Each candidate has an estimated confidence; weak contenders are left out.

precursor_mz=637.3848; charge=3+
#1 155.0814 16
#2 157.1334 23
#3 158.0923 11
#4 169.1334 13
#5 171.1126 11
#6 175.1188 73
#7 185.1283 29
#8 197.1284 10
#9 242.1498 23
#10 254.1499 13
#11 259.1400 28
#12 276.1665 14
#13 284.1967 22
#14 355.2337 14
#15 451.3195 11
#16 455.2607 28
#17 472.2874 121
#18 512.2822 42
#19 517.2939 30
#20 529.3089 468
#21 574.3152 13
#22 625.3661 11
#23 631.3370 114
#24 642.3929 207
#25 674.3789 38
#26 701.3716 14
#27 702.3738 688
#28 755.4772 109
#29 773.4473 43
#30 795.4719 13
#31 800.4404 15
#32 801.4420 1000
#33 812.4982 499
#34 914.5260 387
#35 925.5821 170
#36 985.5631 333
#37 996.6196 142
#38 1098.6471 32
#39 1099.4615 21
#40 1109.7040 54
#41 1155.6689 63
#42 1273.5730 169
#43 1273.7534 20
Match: [+304.2071]-PDGGAVLALGLLGPVTR (0.99)
Chemical formula: C80[13C]7H149N21[15N]2O24
Calculated monoisotopic mass: 1909.1321 Da
Error: +0.2 ppm
Backbone bonds with an ion: 14 of 16
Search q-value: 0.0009
From protein: Intercellular adhesion molecule 5 (Icam5, D4A435)
Protein positions: 446-462
Precursor neutral mass: 1909.133 Da
Residues whose order the peaks leave open: P1-D2, P14-V15
Assignments:
| m/z | ion |
|---|---|
| 155.0814 | int GP |
| 157.1334 | int LA-CO |
| 158.0923 | y(1)-NH3 |
| 169.1334 | int PV-CO |
| 171.1126 | int AV |
| 175.1188 | y(1) |
| 185.1283 | int LA |
| 197.1284 | int PV |
| 242.1498 | int ALG |
| 254.1499 | int GPV |
| 259.1400 | y(2)-NH3 |
| 276.1665 | y(2) |
| 284.1967 | int AVL |
| 355.2337 | int AVLA |
| 455.2607 | y(4)-NH3 |
| 472.2874 | y(4) |
| 512.2822 | y(5)-NH3 |
| 517.2939 | b(2) |
| 529.3089 | y(5) |
| 574.3152 | b(3) |
| 625.3661 | y(6)-NH3 |
| 631.3370 | b(4) |
| 642.3929 | y(6) |
| 674.3789 | a(5) |
| 702.3738 | b(5) |
| 755.4772 | y(7) |
| 773.4473 | a(6) |
| 795.4719 | y(8)-NH3 |
| 801.4420 | b(6) |
| 812.4982 | y(8) |
| 914.5260 | b(7) |
| 925.5821 | y(9) |
| 985.5631 | b(8) |
| 996.6196 | y(10) |
| 1098.6471 | b(9) |
| 1109.7040 | y(11) |
| 1155.6689 | b(10) |

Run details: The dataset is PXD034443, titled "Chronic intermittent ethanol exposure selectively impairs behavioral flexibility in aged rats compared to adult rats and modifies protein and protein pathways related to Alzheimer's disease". Material from Rattus norvegicus was analysed. Sample conditions: material: hippocampus; time: young adult (8 weeks old at start); tmt mix: ethanol gavage and water gavage rats; fraction: 17. Protease for the digest: trypsin. Instrument for these spectra: Q Exactive HF.